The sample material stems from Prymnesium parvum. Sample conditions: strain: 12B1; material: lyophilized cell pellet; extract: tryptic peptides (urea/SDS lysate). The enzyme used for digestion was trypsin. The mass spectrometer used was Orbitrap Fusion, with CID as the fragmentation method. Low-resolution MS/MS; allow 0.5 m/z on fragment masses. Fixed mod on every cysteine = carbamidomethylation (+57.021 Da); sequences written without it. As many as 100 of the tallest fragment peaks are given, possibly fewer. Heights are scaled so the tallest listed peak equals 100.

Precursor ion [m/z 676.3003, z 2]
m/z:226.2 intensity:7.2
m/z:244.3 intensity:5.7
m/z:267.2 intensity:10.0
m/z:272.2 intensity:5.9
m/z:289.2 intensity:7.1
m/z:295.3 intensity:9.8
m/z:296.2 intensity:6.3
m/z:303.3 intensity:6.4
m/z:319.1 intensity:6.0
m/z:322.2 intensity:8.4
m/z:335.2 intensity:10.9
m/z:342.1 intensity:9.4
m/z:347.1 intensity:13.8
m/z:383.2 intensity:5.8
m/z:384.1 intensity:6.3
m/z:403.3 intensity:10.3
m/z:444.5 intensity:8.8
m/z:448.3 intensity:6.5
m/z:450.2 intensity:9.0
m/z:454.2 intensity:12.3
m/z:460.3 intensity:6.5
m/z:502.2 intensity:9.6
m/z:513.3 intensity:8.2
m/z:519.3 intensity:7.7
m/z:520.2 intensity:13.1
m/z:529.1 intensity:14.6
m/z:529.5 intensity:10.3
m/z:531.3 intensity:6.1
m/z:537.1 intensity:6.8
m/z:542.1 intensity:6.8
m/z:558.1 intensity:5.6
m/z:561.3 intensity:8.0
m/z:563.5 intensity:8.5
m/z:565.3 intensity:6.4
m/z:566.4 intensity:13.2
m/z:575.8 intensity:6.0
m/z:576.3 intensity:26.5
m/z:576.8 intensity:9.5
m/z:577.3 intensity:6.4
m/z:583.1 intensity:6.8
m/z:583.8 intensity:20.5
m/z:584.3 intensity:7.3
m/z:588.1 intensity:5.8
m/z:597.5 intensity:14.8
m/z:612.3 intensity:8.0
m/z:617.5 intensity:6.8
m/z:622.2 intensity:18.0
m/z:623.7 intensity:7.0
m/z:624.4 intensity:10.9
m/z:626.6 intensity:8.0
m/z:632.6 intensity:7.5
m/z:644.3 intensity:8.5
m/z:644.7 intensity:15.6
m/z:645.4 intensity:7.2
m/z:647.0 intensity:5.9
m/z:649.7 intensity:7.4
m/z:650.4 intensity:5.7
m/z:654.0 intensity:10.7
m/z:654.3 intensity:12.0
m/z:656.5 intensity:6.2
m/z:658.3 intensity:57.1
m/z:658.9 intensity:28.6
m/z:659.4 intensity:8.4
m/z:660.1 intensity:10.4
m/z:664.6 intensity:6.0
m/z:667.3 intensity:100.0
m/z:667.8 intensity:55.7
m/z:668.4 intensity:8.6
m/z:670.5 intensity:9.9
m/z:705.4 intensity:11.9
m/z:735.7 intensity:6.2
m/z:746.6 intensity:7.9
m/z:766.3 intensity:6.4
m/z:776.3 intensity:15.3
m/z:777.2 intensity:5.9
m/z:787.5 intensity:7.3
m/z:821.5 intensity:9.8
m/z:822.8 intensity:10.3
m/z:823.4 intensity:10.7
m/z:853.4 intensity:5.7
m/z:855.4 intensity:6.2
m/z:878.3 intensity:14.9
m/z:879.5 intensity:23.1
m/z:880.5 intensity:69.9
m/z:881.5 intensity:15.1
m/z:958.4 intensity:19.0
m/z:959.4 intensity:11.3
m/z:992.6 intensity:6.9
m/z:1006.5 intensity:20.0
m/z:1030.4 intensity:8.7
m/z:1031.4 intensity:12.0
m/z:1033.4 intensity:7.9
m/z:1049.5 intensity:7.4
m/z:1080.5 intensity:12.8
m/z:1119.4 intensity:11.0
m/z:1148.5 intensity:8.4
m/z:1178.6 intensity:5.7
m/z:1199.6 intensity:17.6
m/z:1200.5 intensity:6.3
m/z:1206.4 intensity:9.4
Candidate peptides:
* MYVHEEMIDGK [0.99]
Modified residues: none | Calculated mass: 1350.5948 Da | Backbone bonds with an ion: 6 of 10 | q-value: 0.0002 | Protein's organism: Prymnesium parvum | Measured neutral mass: 1350.586 Da | Residues the ladder does not order: M1-Y2, M7-I8, G10-K11
Fragment annotation: parent-H2O^2 at 667.3, y8 at 958.4, y8 M+1 at 959.4, y9^2 at 529.5, a2 at 267.2, b2 at 295.3, y7 at 821.5, y5 at 563.5, b9 at 1148.5, b4-H2O at 513.3, b8 at 1033.4, b4 at 531.3, y3 at 319.1